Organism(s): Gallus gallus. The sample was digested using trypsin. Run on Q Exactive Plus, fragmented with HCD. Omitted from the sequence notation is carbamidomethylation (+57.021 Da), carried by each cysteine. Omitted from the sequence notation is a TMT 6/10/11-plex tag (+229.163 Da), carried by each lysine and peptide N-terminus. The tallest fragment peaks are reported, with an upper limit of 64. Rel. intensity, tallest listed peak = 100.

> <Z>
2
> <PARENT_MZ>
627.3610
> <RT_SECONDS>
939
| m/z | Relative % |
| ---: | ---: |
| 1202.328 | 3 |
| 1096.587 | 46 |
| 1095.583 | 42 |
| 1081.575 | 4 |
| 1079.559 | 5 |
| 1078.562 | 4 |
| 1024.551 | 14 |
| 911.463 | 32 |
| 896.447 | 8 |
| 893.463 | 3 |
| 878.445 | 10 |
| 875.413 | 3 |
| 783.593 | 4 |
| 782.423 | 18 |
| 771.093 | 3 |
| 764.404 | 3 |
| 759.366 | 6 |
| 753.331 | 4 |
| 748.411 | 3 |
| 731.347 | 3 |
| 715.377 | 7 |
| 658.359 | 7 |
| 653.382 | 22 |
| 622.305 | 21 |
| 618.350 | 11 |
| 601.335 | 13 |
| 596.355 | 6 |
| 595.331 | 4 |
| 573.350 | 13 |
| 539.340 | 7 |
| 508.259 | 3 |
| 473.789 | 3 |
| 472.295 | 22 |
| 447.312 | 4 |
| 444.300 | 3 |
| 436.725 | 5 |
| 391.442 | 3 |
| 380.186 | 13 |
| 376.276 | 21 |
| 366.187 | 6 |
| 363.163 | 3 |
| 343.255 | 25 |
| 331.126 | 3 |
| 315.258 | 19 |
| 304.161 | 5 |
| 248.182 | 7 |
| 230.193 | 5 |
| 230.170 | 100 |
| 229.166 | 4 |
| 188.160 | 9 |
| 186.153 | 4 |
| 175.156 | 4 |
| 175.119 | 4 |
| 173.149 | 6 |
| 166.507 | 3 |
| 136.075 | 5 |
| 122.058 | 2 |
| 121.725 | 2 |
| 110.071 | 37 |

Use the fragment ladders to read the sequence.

Neutral precursor mass: 1252.707 Da, from m/z 627.3610 at charge 2+.

y ions in order from the C-terminus, measured from water plus a proton (19.018):
y1 376.276: +357.258 = K(+229.16)
y2 539.340: +163.064 = Y
y3 596.355: +57.015 = G
y4 653.382: +57.027 = G
y5 782.423: +129.041 = E
y6 911.463: +129.040 = E
Intact peptide (MH+) less the final y ion: 342.25 = L/I with the terminal +229.16

Take a proton (1.007) as the start and read the b series from the N-terminus:
b1 343.255: +342.248 = L/I with the terminal +229.16
b2 472.295: +129.040 = E
b3 601.335: +129.040 = E
b4 658.359: +57.024 = G
b5 715.377: +57.018 = G
b6 878.445: +163.068 = Y
From the end of the b ladder to the whole peptide (MH+, less water): 357.26 = K(+229.16)

Peptide matched to the spectrum: IEEGGYK, computed mass 1252.707 Da. Caveat: nothing in these steps tells L from I.

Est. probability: 99%
Fragment annotation: 136.075 imm. Y | 230.170 cleaved tag | 315.258 a_1 | 343.255 b_1 | 376.276 y_1 | 444.300 a_2 | 472.295 b_2 | 539.340 y_2 | 573.350 a_3 | 596.355 y_3 | 601.335 b_3 | 618.350 parent-H2O++ | 653.382 y_4 | 658.359 b_4 | 715.377 b_5 | 764.404 y_5-H2O | 782.423 y_5 | 878.445 b_6 | 893.463 y_6-H2O | 911.463 y_6